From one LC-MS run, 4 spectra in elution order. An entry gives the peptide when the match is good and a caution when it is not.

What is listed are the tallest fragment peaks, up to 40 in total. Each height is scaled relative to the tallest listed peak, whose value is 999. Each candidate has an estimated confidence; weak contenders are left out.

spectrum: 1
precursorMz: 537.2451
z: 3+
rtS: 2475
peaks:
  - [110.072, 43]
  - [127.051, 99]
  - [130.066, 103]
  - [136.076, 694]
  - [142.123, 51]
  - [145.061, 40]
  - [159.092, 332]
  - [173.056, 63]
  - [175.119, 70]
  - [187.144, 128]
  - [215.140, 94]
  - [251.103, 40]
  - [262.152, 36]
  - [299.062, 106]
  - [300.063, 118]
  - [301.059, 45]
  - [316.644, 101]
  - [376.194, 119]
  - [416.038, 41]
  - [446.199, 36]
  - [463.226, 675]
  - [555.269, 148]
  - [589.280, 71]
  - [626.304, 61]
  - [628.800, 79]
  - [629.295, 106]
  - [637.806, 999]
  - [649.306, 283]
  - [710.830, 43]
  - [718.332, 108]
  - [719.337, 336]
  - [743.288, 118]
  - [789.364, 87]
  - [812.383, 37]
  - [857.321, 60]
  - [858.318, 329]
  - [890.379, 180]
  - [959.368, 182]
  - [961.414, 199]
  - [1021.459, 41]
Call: GDYPRWDAWSNSR
Certainty: 99%
Competing matches: none close
Peaks accounted for: 175.12 -> y1, 262.15 -> y2, 376.19 -> y3, 463.23 -> y4, 649.31 -> y5, 1021.46 -> y8, 637.81 -> y10^2, 719.34 -> y11^2, 173.06 -> b2, 890.38 -> b7, 961.41 -> b8, 446.20 -> y4-NH3, 316.64 -> y5-NH3^2, 628.80 -> y10-H2O^2, 629.30 -> y10-NH3^2, 710.83 -> y11-NH3^2, 145.06 -> a2, 555.27 -> int(PRWD), 626.30 -> int(PRWDA), 812.38 -> int(PRWDAW), 136.08 -> immonium Y, 159.09 -> immonium W

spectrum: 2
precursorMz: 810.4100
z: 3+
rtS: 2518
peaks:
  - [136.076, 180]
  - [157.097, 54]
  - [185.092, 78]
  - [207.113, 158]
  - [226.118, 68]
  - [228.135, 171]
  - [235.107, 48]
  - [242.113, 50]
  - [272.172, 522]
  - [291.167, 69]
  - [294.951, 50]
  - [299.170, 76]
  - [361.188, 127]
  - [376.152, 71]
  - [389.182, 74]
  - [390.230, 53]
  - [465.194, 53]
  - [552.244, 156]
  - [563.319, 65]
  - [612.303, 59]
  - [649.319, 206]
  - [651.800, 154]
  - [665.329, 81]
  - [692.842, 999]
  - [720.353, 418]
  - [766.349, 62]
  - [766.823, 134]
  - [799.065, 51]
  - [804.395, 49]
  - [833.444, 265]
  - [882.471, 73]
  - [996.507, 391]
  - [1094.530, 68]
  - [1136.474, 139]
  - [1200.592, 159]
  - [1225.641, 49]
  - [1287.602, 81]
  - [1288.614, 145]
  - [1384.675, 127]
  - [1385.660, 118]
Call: QLTLQHHMGSADLNATFYGPVK as its M+1 isotope
Certainty: 55%
Competing matches: none close
Peaks accounted for: 563.32 -> y5, 882.47 -> y8, 996.51 -> y9, 720.35 -> y14^2, 651.80 -> b12-NH3^2, 804.40 -> prec-NH3^3, 299.17 -> int(LNA), 136.08 -> immonium Y

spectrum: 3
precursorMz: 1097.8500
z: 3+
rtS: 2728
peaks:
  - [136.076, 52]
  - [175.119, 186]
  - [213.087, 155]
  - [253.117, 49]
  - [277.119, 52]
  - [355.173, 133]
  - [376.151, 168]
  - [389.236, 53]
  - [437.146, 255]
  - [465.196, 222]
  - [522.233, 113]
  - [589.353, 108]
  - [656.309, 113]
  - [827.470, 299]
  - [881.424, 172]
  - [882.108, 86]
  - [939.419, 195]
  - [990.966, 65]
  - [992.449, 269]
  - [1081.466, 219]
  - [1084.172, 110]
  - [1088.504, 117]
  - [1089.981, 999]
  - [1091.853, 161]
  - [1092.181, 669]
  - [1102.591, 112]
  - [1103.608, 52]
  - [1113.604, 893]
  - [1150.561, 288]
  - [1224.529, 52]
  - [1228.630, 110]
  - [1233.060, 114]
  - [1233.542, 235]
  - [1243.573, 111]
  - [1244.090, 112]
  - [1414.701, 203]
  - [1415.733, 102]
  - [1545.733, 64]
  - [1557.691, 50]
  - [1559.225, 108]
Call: [-17.0265]-QYVFERGEYRHWNEWDASQPQLQSVR
Certainty: 90%
Competing matches: none close
Peaks accounted for: 175.12 -> y1, 827.47 -> y7, 1113.60 -> y10, 1228.63 -> y11, 1414.70 -> y12, 990.97 -> y16^2, 1150.56 -> y18^2, 1243.57 -> y20^2, 992.45 -> b8, 656.31 -> b10^2, 939.42 -> b14^2, 1089.98 -> b16^2, 1233.06 -> b19^2, 1559.23 -> b25^2, 1081.47 -> b16-NH3^2, 1224.53 -> b19-NH3^2, 1091.85 -> prec-H2O^3, 1092.18 -> prec-NH3^3, 277.12 -> int(FE), 136.08 -> immonium Y

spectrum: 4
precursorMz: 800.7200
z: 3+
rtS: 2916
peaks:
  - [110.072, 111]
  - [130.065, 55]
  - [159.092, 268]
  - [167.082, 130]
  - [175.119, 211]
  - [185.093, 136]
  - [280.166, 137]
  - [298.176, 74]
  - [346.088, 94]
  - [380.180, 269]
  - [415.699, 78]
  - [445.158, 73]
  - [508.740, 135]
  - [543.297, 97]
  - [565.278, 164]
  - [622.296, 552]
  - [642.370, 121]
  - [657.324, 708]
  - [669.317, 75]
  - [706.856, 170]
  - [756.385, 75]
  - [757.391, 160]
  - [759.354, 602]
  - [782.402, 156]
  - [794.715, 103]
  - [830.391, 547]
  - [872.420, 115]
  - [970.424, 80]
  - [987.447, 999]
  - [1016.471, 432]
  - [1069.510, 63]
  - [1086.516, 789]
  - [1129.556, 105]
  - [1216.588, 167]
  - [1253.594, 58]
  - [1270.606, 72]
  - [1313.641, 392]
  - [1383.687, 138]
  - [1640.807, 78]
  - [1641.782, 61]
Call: [+42.0106]-KMEIVDDDVPSLWAHGFQDR
Certainty: 99%
Competing matches: none close
Peaks accounted for: 175.12 -> y1, 565.28 -> y4, 622.30 -> y5, 759.35 -> y6, 380.18 -> y6^2, 830.39 -> y7, 415.70 -> y7^2, 1016.47 -> y8, 508.74 -> y8^2, 1129.56 -> y9, 1216.59 -> y10, 1313.64 -> y11, 657.32 -> y11^2, 706.86 -> y12^2, 1641.78 -> b14, 970.42 -> b8-H2O, 794.72 -> prec-H2O^3, 167.08 -> int(PS-H2O), 185.09 -> int(PS), 280.17 -> int(PSL-H2O), 298.18 -> int(PSL), 346.09 -> int(DDD), 445.16 -> int(VDDD), 110.07 -> immonium H, 159.09 -> immonium W

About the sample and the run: Sample organism: Homo sapiens. Digestion of the proteins employed trypsin. Fragmentation was carried out by HCD.